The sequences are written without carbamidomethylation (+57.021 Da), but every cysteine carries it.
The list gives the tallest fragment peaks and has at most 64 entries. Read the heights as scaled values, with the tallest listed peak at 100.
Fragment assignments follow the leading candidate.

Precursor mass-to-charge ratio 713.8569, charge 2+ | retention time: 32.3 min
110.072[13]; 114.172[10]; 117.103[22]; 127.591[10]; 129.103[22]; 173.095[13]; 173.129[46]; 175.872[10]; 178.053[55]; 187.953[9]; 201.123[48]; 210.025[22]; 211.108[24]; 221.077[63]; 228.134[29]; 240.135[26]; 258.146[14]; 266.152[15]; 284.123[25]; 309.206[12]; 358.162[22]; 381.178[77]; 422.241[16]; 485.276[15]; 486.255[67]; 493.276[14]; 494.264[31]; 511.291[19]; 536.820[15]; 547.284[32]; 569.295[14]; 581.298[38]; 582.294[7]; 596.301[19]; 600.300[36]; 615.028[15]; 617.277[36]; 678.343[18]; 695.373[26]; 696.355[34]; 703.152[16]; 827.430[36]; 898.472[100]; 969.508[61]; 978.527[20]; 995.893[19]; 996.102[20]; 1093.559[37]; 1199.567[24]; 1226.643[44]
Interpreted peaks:
ion	m/z
y2+	221.077
y6+	617.277
y8+	827.430
y11+	1199.567
b2+	228.134
b4+	485.276
b5+	600.300
b9+	978.527
b10+	1093.559
b10++	547.284
b2-NH3+	211.108
b5-H2O+	582.294
b6-H2O+	695.373
b6-NH3+	696.355
int(PPA)	266.152
int(PAD)	284.123
int(EDI)	358.162
int(PPAD)	381.178
int(KEDI)	486.255
int(PPADL)	494.264
int(PPADLS)	581.298
Proposed peptide: VQKEDIPPADLSD
Match confidence: firm, 99%
Modified residues: none; Monoisotopic mass: 1425.6987 Da; Precursor error: +0.4 ppm; Matched intensity: 49%; Bonds covered: 7 of 12; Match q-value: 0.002; From protein: Complement C3 (C3, P01024); Position in protein: 957-969; Taxon: Homo sapiens

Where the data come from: The origin of the sample is Homo sapiens. Serum extracted with two acetonitrile-based methods (low molecular weight proteomics with trypsin digestion; endogenous peptidomics); untargeted LC-MS/MS on Q Exactive, label free, analysed with PEAKS. Recorded for this sample: material: serum. Keep in mind that nobody digested this sample with a protease before measuring it. Analysis was carried out on Q Exactive.